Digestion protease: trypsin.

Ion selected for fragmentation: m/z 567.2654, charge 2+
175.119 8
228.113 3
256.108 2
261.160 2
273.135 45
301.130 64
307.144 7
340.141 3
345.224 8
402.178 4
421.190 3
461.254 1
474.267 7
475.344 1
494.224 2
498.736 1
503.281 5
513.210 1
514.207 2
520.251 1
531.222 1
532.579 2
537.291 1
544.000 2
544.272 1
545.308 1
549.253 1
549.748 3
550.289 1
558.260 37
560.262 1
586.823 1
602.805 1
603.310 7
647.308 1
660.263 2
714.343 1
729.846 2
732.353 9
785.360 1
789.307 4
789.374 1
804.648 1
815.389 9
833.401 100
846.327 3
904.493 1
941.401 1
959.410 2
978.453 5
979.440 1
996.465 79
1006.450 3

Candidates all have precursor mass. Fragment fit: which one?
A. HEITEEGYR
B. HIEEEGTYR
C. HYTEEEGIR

Option C: HYTEEEGIR. b and y ions matched to peaks: 4 for A, 4 for B and 15 for C.

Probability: 0.99
Annotated peaks:
833.40 → y7
996.47 → y8
301.13 → b2
273.14 → a2
558.26 → parent-H2O++
815.39 → y7-H2O
732.35 → y6
345.22 → y3
175.12 → y1
474.27 → y4
603.31 → y5
978.45 → y8-H2O
789.31 → b6
402.18 → b3
846.33 → b7
959.41 → b8
660.26 → b5
979.44 → y8-NH3
513.21 → b4-H2O
941.40 → b8-H2O
498.74 → y8++
531.22 → b4
714.34 → y6-H2O